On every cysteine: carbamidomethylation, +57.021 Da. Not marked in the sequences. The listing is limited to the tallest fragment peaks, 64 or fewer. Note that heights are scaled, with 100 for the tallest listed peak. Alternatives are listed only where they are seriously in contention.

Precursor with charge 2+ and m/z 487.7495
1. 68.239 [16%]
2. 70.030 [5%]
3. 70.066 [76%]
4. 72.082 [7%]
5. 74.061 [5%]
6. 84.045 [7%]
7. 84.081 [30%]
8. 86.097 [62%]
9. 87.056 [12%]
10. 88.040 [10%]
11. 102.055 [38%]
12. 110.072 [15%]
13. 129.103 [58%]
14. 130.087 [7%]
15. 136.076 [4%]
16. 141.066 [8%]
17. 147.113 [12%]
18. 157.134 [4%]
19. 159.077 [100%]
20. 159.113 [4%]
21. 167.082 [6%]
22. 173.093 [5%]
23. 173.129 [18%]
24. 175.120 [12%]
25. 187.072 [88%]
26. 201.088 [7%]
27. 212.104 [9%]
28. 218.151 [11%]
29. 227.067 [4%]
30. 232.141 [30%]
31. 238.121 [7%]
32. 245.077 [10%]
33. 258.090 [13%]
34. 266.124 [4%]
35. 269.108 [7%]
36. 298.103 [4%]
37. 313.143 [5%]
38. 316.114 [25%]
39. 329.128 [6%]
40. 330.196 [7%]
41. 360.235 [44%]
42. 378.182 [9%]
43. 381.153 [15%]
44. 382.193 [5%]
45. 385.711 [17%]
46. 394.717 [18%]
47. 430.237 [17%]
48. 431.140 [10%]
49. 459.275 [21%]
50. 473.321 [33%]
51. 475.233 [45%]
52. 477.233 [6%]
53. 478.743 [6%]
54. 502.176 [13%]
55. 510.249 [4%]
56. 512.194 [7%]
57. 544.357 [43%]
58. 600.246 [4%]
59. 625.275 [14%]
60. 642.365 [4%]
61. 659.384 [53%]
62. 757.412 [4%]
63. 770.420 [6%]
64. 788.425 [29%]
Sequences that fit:
#1 DAEDAIKGR	99%
Modifications: none | Molecular formula: C39H67N13O16 | Precursor mass error: +1.6 ppm | Intensity explained: 62% | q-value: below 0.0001 | Residues the ladder does not order: none
Interpreted peaks: a2+ at 159.08, b2+ at 187.07, imm. L/I at 86.10, y6+ at 659.38, y3+ at 360.24, y5+ at 544.36, imm. E at 102.06, y4+ at 473.32, y2+ at 232.14, imm. K-NH3 at 84.08, y7+ at 788.43, b3+ at 316.11, y7++ at 394.72, y8++ at 430.24, y7-H2O++ at 385.71, b5+ at 502.18, y1+ at 175.12, a1+ at 88.04, internal-ED at 245.08, b4+ at 431.14, y6++ at 330.20, imm. E-H2O at 84.05, internal-AE at 201.09, y7-H2O+ at 770.42, prec-H2O++ at 478.74, internal-AE-CO at 173.09, b3-H2O+ at 298.10, internal-ED-H2O at 227.07, y6-NH3+ at 642.37

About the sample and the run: Sample origin: Arabidopsis thaliana. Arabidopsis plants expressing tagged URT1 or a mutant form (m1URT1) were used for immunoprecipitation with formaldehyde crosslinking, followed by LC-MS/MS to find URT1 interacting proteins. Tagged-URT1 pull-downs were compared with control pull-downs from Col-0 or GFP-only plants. Digestion protease: trypsin.